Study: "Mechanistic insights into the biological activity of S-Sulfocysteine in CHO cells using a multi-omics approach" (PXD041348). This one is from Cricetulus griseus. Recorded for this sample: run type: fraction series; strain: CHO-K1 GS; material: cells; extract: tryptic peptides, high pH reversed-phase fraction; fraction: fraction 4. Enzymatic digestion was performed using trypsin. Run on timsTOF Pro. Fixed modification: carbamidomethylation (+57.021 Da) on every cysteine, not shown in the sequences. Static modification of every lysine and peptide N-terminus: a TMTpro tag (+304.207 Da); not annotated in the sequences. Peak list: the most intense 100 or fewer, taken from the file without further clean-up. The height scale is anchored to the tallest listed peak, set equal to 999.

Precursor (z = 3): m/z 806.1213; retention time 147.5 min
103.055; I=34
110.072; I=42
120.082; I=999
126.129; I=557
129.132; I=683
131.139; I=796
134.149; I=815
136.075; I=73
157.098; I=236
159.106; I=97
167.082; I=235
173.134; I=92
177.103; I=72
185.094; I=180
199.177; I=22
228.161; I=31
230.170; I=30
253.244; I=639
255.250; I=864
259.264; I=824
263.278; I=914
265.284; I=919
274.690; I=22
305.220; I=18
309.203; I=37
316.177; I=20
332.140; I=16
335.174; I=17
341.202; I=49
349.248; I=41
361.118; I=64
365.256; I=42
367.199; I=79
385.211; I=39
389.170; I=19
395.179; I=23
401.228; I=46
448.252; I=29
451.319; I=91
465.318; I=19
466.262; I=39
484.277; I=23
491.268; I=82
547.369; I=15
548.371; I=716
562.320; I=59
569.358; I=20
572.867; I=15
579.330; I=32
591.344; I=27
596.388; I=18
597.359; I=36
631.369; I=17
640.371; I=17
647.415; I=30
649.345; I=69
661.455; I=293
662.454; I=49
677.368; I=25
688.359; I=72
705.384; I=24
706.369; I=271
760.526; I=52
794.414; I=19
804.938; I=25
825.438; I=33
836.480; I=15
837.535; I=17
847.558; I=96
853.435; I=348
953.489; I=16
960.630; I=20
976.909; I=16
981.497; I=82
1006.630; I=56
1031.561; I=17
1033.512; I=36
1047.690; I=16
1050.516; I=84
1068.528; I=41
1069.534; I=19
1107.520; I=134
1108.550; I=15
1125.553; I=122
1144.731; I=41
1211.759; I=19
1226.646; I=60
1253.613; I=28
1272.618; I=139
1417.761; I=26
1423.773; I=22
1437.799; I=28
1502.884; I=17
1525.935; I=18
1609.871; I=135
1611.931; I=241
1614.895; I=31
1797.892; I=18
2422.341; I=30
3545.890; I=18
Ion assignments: 120.082: immonium F | 134.149: tag reporter | 131.139: tag reporter | 548.371: y2 | 129.132: tag reporter | 126.129: tag reporter | 853.435: b6 | 661.455: y3 | 706.369: b5 | 1272.618: b10 | 1125.553: b9 | 847.558: y5 | 451.319: y1 | 1050.516: b8-H2O | 981.497: b7 | 688.359: b5-H2O | 649.345: b4 | 562.320: b3 | 760.526: y4 | 662.454: y3 isotope | 1144.731: y8 | 1068.528: b8 | 385.211: int PSLS | 597.359: int PSLSVL | 825.438: a6 | 484.277: int PSLSV | 274.690: y2++ | 960.630: y6 | 1069.534: b8 isotope | 1047.690: y7 | 572.867: y8++
What it could be:
- ADASGFQSGFPSLSVLPK [99%]
Modifications: only the fixed ones; Formula: C98[13C]14H176N22[15N]4O32; Theoretical neutral mass: 2415.3295 Da; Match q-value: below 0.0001; Residues the ladder does not order: A1-A3